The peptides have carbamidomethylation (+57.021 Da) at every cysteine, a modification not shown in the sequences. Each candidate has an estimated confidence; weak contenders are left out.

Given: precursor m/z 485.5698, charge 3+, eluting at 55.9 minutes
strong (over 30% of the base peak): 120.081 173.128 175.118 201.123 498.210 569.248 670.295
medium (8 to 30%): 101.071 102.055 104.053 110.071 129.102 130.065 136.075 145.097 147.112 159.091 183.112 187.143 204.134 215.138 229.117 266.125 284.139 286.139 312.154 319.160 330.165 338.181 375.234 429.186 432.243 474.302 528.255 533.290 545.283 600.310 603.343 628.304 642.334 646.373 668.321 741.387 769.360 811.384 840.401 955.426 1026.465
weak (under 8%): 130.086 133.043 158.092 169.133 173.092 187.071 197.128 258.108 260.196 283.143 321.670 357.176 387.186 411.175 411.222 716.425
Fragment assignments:
175.118,y1 +R
338.181,y2 +Y
498.210,y3 +C
569.248,y4 +A
670.295,y5 +T
769.360,y6 +V
840.401,y7 +A
955.426,y8 +D
1026.465,y9 +A
229.117,b2 +DL
330.165,b3 +T
158.092,y1-NH3
312.154,b3-H2O
411.222,b4-H2O
668.321,b7-H2O
201.123,a2
145.097,int TA-CO
173.092,int TA
187.071,int AD
187.143,int LT-CO
197.128,int LT-H2O
215.138,int LT
258.108,int ADA
286.139,int VAD
357.176,int VADA
387.186,int TVAD
133.043,immonium C(cam)
136.075,immonium Y
Candidate peptides:
- DLTVADAVTACYR, 99%
Modified residues: only the fixed ones | Chemical formula: C61H99N17O22S | Precursor error: +0.3 ppm | Explained intensity: 51% | Bonds covered: 11 of 12 | Source protein: 60S ribosomal protein L18a (LOC116301669, A0A6P8IIP3) | Measured neutral mass: 1453.688 Da

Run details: Source species: Actinia fragacea. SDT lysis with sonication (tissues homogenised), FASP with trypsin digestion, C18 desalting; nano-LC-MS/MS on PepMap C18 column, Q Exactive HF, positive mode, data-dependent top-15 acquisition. The sample: material: nematocysts; extract: SDT buffer protein extract, trypsin digest. The sample was digested using trypsin. Spectra were acquired on Q Exactive HF.